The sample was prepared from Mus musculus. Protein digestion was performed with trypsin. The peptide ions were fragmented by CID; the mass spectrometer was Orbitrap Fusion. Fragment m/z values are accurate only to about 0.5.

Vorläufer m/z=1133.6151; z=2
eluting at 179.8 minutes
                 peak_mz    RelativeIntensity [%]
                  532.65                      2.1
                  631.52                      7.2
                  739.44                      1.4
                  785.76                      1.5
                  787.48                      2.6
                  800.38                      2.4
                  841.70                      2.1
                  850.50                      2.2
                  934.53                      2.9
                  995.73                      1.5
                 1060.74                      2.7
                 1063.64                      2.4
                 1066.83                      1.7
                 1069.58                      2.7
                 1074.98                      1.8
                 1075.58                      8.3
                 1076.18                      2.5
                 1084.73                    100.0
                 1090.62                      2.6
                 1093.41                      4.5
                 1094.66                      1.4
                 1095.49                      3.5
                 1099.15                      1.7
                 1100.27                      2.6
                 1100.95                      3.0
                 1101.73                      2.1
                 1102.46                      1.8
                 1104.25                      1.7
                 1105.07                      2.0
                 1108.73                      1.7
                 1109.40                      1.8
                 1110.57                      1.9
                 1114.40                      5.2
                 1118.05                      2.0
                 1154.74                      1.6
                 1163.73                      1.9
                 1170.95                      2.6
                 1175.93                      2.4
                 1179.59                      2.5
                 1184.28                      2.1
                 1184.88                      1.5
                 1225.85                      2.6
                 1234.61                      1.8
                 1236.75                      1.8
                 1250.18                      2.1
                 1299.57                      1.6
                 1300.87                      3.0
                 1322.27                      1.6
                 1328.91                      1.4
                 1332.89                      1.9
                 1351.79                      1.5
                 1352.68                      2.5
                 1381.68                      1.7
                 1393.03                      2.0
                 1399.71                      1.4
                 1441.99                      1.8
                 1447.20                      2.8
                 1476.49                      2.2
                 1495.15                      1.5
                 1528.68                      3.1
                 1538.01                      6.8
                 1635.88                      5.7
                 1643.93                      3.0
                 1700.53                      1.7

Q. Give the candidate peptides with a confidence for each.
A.
- (tmt)-ILS(ph)DVTHSAVFGVPASK(tmt) [95%]

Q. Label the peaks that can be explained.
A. 1084.73: precursor-H3PO4 2+ | 1075.58: b7 | 631.52: y4 | 1538.01: b13-H3PO4 | 1635.88: b13 | 1643.93: y14 | 934.53: y7 | 787.48: y6 | 739.44: b5-H3PO4

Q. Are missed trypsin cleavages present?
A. No.

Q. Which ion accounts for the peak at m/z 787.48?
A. The ion y6 accounts for m/z 787.48: the last 6 residues (GVPASK), charge 1+.